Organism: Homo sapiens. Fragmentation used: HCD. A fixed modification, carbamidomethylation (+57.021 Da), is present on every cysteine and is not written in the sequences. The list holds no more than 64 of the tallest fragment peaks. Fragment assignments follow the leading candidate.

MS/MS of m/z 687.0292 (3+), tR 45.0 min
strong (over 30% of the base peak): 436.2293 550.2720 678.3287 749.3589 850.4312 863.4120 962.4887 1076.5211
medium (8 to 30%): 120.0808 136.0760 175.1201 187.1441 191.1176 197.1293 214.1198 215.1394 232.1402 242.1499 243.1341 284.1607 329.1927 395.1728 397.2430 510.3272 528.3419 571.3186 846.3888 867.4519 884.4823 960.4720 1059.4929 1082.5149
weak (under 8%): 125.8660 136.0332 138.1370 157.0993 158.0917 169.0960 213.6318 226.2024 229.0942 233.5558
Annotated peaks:
- immonium F, 120.08
- y1-NH3, 158.09
- y1, 175.12
- a2, 187.14
- b2-H2O, 197.13
- internal NV, 214.12
- b2, 215.14
- internal NN, 229.09
- y2, 232.14
- internal LQ, 242.15
- b3-H2O, 284.16
- b4-H2O, 397.24
- y4, 436.23
- b5-H2O, 510.33
- b5, 528.34
- y5, 550.27
- y6, 678.33
- y7, 749.36
- y8-NH3, 846.39
- y8, 863.41
- b8-NH3, 867.45
- b8, 884.48
- y9, 962.49
- y10-NH3, 1059.49
- y10, 1076.52
Possible peptides: {"LTSLLQNNVNVNAQNGFGR": "firm, 99%"}
Molecular formula: C87H143N29O29; Monoisotopic mass: 2058.0606 Da; Precursor mass error: +2.5 ppm; Intensity explained: 78%; Cleavages seen: 12 of 18; Protein's organism: Homo sapiens; Measured neutral mass: 2058.066 Da; Order not shown by the fragments: L1-T2, S3-L5, Q6-N8, G16-F17